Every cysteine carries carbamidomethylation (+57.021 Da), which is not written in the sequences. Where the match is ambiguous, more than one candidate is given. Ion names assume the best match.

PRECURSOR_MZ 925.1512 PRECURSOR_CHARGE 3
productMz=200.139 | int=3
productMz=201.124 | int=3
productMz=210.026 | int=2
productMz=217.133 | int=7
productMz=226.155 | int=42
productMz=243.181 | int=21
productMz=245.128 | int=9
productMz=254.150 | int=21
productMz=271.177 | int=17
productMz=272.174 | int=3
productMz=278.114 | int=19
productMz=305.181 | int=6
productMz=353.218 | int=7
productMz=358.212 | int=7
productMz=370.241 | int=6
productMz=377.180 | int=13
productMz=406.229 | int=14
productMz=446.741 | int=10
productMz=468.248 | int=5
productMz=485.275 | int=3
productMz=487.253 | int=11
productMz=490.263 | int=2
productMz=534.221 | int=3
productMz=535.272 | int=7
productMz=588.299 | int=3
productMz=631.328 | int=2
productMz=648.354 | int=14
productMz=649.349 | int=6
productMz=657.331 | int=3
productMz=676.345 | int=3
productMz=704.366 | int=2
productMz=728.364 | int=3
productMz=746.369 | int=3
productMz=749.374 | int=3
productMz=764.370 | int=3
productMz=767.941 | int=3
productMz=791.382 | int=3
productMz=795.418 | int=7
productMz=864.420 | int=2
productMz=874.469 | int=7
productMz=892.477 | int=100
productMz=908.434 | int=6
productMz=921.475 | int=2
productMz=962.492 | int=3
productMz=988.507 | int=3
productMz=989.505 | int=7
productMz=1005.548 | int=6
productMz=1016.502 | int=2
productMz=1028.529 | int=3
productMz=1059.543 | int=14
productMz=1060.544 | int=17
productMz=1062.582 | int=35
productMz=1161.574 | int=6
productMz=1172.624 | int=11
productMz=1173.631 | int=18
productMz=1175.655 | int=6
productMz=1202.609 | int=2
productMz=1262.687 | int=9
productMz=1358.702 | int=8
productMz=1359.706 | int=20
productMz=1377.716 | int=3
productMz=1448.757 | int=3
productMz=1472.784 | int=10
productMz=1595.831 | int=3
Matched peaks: 200.139 (y2-H2O) | 201.124 (y2-NH3) | 217.133 (PF-CO internal) | 243.181 (a2) | 245.128 (PF internal) | 254.150 (b2-NH3) | 271.177 (b2) | 305.181 (y3) | 353.218 (b3-NH3) | 358.212 (IPF internal) | 370.241 (b3) | 406.229 (y4) | 446.741 (y8++) | 468.248 (b4-NH3) | 485.275 (b4) | 487.253 (PFLE internal) | 535.272 (y5) | 588.299 (PFLET internal) | 631.328 (y6-NH3) | 648.354 (y6) | 749.374 (b6) | 791.382 (b14-NH3++) | 795.418 (y7) | 874.469 (y8-H2O) | 892.477 (y8) | 921.475 (b8) | 962.492 (y18++) | 1005.548 (y9) | 1062.582 (y10) | 1161.574 (b10-NH3) | 1175.655 (y11) | 1202.609 (y22++) | 1262.687 (y12) | 1359.706 (y13-H2O) | 1377.716 (y13) | 1448.757 (y14) | 1595.831 (y15)
Peptide matches: {"K(carb)VVDYTTAKEFADSIGIPFLETSAK": "60%", "(carb)-KVVDYTTAKEFADSIGIPFLETSAK": "30%"}
Localization is not certain.
Protein: Uncharacterized protein (DPMN_097179, A0A9D4LA33)

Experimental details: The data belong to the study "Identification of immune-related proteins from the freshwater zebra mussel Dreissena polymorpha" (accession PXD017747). Taxonomy: Dreissena polymorpha. Protease for the digest: trypsin. Acquisition instrument: Q Exactive HF.